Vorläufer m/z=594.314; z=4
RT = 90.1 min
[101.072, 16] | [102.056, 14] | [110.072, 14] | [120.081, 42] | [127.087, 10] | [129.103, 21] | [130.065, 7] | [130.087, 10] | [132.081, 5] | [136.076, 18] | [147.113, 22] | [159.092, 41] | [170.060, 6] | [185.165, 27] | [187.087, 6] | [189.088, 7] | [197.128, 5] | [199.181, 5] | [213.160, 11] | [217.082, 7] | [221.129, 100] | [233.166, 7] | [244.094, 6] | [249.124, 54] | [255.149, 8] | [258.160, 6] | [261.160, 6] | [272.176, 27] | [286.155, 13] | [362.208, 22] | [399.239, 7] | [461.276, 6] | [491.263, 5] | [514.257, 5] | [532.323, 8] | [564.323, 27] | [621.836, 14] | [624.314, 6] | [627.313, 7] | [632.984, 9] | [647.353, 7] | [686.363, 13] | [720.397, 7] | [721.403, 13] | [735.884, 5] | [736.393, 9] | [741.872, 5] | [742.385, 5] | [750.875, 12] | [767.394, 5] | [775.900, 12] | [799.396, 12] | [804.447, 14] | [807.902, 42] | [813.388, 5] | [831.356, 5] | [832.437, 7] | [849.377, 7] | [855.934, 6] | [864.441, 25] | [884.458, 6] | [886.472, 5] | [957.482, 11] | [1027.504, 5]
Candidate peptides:
- TFLVWINEEDHLRVISM(ox)QK (confidence 99%)
Mods: oxidation on M17 | Chemical formula: C107H168N28O31S | Matched intensity: 72% | Protein match: Creatine kinase B-type (Ckb, Q04447) | Protein positions: 224-242 | Taxon: Mus musculus | Residues the ladder does not order: T1-F2, H11-Q18
Annotated peaks: 147.11 y1 +K, 564.32 y9^2+, 621.84 y10^2+ +D, 686.36 y11^2+ +E, 750.88 y12^2+ +E, 807.90 y13^2+ +N, 864.44 y14^2+ +I, 957.48 y15^2+ +W, 249.12 b2 +TF, 362.21 b3 +L, 461.28 b4 +V, 647.35 b5 +W, 129.10 y1-H2O, 130.09 y1-NH3, 532.32 y9-CH4SO^2+, 741.87 y12-H2O^2+, 775.90 y13-CH4SO^2+, 832.44 y14-CH4SO^2+, 855.93 y14-NH3^2+, 221.13 a2, 185.17 internal LV-CO, 213.16 internal LV, 233.17 internal FL-CO, 244.09 internal NE, 258.16 internal VW-CO, 261.16 internal FL, 286.16 internal VW, 399.24 internal LVW, 101.07 immonium Q, 102.06 immonium E, 110.07 immonium H, 120.08 immonium F, 159.09 immonium W

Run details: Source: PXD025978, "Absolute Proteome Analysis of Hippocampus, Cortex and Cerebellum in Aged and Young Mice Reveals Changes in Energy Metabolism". Sampled organism(s): Mus musculus. Conditions of this sample: strain: C57BL/10J; extract: SDS lysate, MED FASP LysC and trypsin digest. Protease: trypsin. Spectra were recorded on Q Exactive HF using HCD fragmentation.